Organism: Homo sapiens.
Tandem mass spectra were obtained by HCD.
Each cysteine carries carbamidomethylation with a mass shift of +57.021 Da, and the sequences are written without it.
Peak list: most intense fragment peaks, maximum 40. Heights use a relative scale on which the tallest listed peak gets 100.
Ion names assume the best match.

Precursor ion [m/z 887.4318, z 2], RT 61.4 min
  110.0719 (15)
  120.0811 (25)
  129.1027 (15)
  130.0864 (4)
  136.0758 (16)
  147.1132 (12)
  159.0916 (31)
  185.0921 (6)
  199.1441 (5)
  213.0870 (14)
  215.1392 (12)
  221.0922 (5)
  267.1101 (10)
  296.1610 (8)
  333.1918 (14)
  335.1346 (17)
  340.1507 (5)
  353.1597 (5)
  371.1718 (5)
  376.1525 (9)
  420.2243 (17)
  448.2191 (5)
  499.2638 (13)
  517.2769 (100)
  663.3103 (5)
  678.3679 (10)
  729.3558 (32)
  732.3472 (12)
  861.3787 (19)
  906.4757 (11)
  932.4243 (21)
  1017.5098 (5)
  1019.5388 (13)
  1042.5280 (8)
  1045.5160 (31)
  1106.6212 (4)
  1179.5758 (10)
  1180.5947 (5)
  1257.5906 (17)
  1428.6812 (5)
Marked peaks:
- 110.0719: imm. H
- 120.0811: imm. F
- 129.1027: y1-H2O
- 130.0864: y1-NH3
- 136.0758: imm. Y
- 147.1132: y1
- 159.0916: imm. W
- 185.0921: int(PS)
- 213.0870: int(PD)
- 221.0922: b2
- 267.1101: int(HE)
- 333.1918: y2
- 335.1346: b3
- 353.1597: int(PSW-H2O)
- 371.1718: int(PSW)
- 420.2243: y3
- 448.2191: b4
- 499.2638: y4-H2O
- 517.2769: y4
- 729.3558: y6
- 732.3472: b6
- 932.4243: b8
- 1017.5098: a9
- 1042.5280: y9
- 1045.5160: b9
- 1179.5758: y10
- 1257.5906: b11
Suggested sequence: GYNLFHEAIPDPSWK (confident)
PTMs: none; Elemental formula: C84H116N20O23; Explained intensity: 81%; Backbone bonds with an ion: 11 of 14; Source protein: D-amino-acid oxidase (DAO, P14920); Residues: 94-108; Species: Homo sapiens; Neutral mass: 1772.849 Da; Order not fixed by the main ion series: G1-Y2, E7-A8, P10-D11